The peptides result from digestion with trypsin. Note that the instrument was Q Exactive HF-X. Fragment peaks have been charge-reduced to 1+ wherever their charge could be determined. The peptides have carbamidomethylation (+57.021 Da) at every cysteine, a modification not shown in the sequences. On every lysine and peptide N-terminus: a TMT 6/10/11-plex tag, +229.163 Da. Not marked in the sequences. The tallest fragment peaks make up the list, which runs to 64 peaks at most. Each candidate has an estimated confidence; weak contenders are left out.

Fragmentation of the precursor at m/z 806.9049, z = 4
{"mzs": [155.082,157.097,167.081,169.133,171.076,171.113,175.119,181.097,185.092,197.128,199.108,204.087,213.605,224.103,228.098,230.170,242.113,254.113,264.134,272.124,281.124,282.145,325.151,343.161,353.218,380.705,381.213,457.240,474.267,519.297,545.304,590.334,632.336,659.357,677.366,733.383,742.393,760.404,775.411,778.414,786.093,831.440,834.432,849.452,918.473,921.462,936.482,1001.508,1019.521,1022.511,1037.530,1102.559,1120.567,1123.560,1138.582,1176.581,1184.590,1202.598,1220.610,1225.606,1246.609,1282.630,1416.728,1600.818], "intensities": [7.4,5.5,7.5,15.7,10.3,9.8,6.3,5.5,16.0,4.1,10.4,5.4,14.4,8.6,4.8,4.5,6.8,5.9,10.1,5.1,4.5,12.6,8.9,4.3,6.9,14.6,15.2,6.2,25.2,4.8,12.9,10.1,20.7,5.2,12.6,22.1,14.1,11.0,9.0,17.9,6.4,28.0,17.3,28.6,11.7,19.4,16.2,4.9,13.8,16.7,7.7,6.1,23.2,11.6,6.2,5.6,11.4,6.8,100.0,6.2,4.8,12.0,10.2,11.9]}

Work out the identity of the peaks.
internal GP: 155.082
internal PS-CO: 157.097
internal PS-H2O: 167.081
internal PV-CO: 169.133
internal TP-CO: 171.113
y1+: 175.119
internal TP-H2O: 181.097
internal PS: 185.092
internal PV: 197.128
internal TP: 199.108
internal SGP-H2O: 224.103
whole tag: 230.170
internal SGP: 242.113
internal PSP-H2O: 264.134
internal PSP: 282.145
internal TSGP: 343.161
internal PSPV: 381.213
y4-NH3+: 457.240
y4+: 474.267
b3+: 519.297
y5+: 545.304
b4+: 590.334
y6+: 632.336
b5-H2O+: 659.357
b5+: 677.366
y7+: 733.383
b6-H2O+: 760.404
b6+: 778.414
b7-H2O+: 831.440
y8+: 834.432
b7+: 849.452
b8-H2O+: 918.473
y9+: 921.462
b8+: 936.482
b9-H2O+: 1019.521
y10+: 1022.511
b9+: 1037.530
b10-H2O+: 1120.567
y11+: 1123.560
b10+: 1138.582
y12-H2O+: 1202.598
y12+: 1220.610
b11+: 1225.606
b12+: 1282.630
y14+: 1416.728
y16+: 1600.818

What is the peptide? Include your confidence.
{"TTSASTASTTSGPGSTPSPVPTTSTTSAPTTR": "very strong"}